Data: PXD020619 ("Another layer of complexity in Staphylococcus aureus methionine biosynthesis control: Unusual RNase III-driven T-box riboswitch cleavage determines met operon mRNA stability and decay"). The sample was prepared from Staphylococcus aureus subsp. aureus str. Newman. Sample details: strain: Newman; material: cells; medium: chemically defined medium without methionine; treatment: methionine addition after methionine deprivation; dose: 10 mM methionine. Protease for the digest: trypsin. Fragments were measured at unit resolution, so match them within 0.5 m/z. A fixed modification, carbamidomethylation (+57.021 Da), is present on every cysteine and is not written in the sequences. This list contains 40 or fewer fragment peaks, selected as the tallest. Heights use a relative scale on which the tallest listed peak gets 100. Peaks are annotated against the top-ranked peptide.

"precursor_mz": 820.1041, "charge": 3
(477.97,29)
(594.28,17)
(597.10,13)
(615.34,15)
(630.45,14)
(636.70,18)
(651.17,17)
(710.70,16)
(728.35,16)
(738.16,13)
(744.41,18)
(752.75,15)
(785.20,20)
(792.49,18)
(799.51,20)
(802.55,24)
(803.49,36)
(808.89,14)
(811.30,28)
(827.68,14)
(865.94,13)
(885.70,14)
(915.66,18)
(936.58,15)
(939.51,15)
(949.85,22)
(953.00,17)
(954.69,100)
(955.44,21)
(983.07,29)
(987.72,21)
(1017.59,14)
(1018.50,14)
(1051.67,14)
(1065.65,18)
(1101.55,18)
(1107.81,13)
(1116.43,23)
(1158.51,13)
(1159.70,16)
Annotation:
744.41	y8+
954.69	y10+ +PL
477.97	y10++
1101.55	y11+ +F
1158.51	y12+ +G
636.70	y13++ +I
865.94	y17++
615.34	b6+
728.35	b7+ +L
651.17	b12++
936.58	y10-H2O+
Ranked matches:
- LADSEVLVCTVIGFPLGASTTATK[Label:13C(6)15N(2)]	0.90
Chemical formula: C102[13C]6H180N24[15N]2O36S; Calculated mass: 2457.2916 Da; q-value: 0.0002; Stretches of unproven order: L1-V6, V8-V11, P15-L16, G17-K24